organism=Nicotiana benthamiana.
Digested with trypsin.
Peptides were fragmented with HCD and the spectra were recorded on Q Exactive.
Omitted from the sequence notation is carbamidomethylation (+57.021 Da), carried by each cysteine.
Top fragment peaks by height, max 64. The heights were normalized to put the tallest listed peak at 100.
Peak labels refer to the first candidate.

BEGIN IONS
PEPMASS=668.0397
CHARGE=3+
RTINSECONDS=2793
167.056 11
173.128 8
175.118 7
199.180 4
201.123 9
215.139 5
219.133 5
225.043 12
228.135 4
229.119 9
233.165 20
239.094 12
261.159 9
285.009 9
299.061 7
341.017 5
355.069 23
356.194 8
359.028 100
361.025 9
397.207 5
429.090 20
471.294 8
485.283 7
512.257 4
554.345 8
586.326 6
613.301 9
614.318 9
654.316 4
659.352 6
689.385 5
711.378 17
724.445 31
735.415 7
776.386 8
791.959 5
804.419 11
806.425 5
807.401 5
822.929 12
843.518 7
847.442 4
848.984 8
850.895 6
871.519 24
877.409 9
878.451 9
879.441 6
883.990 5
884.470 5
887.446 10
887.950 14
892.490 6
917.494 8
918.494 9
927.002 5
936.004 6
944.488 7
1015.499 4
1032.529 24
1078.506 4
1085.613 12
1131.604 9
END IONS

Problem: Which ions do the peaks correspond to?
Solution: 724.445 b7, 1032.529 y9, 871.519 b8, 1085.613 b10, 804.419 y7, 201.123 y2-18, 918.494 y8 isotope, 1131.604 y10, 554.345 b5, 848.984 b15^2, 917.494 y8, 843.518 a8, 735.415 b13^2, 936.004 b17^2, 892.490 b16^2, 659.352 y12-18^2, 689.385 y6, 791.959 b14^2, 927.002 b17-18^2, 219.133 y2, 883.990 b16-17^2, 1015.499 y9-17

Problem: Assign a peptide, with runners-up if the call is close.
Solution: NRAVLLGFVDLDRINSSL
Confidence: confident, 99%

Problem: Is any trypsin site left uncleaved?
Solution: 2 skipped, after R2 and R13.

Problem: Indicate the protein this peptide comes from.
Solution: Enoyl-CoA hydratase 2, peroxisomal-like isoform X1 (LOC104225437, A0A1U7W684, Nicotiana sylvestris), residues 293 to 310; the same sequence is also encoded elsewhere (other genes: 1).

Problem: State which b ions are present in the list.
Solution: b5, b7, b8, b10, b13, b14, b15, b16 and b17.

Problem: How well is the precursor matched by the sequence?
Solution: Against the calculated m/z of 668.0409, the error is -1.7 ppm.